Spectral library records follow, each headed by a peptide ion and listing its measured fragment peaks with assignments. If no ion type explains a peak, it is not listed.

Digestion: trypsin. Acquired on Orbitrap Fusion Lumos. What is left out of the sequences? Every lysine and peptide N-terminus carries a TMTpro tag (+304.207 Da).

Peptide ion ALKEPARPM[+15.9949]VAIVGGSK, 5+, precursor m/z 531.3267
```
productMz:226.164 abundance:34 id:y1^2+,
productMz:260.675 abundance:123 id:y2-H2O^2+,
productMz:269.680 abundance:141 id:y2^2+,
productMz:289.186 abundance:155 id:y3-H2O^2+,
productMz:305.214 abundance:133 id:intact tag,
productMz:317.696 abundance:113 id:y4-H2O^2+,
productMz:451.320 abundance:747 id:y1,
productMz:458.962 abundance:43 id:b7^3+,
productMz:461.323 abundance:91 id:b3^2+,
productMz:540.326 abundance:234 id:b9^3+,
productMz:573.348 abundance:357 id:b10^3+,
productMz:597.026 abundance:999 id:b11^3+,
productMz:634.385 abundance:258 id:y4-H2O,
productMz:634.721 abundance:745 id:b12^3+,
productMz:652.395 abundance:404 id:y4,
productMz:705.757 abundance:45 id:b15^3+,
productMz:706.092 abundance:85 id:b15^3+ 13C,
productMz:895.036 abundance:171 id:b11^2+,
productMz:895.538 abundance:206 id:b11^2+ 13C,
productMz:951.580 abundance:68 id:b12^2+
```
Confidence: confident

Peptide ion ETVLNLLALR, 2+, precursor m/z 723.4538
```
productMz:175.118 abundance:608 id:y1,
productMz:271.176 abundance:160 id:y2-NH3,
productMz:341.217 abundance:105 id:internal-LNL,
productMz:342.213 abundance:144 id:y3-NH3,
productMz:359.240 abundance:166 id:y3,
productMz:434.257 abundance:432 id:b1,
productMz:472.322 abundance:133 id:y4,
productMz:535.304 abundance:274 id:b2,
productMz:585.408 abundance:144 id:y5,
productMz:634.372 abundance:655 id:b3,
productMz:682.422 abundance:121 id:y6-NH3,
productMz:699.447 abundance:160 id:y6,
productMz:714.445 abundance:165 id:parent-H2O^2+,
productMz:747.456 abundance:413 id:b4,
productMz:812.533 abundance:251 id:y7,
productMz:861.498 abundance:999 id:b5,
productMz:911.600 abundance:201 id:y8,
productMz:974.583 abundance:544 id:b6,
productMz:1012.649 abundance:776 id:y9,
productMz:1087.666 abundance:235 id:b7,
productMz:1158.700 abundance:191 id:b8
```
Confidence: confident

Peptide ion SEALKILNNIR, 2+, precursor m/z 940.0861
```
productMz:175.119 abundance:107 id:y1,
productMz:392.251 abundance:105 id:b1,
productMz:521.290 abundance:164 id:b2,
productMz:629.369 abundance:126 id:y5,
productMz:679.943 abundance:122 id:y9^2+,
productMz:796.489 abundance:214 id:b9^2+,
productMz:853.036 abundance:157 id:b10^2+,
productMz:931.082 abundance:240 id:parent-H2O^2+,
productMz:931.572 abundance:999 id:parent-NH3^2+,
productMz:1137.708 abundance:148 id:b5,
productMz:1358.875 abundance:133 id:y9,
productMz:1574.946 abundance:119 id:b9-NH3
```
Confidence: confident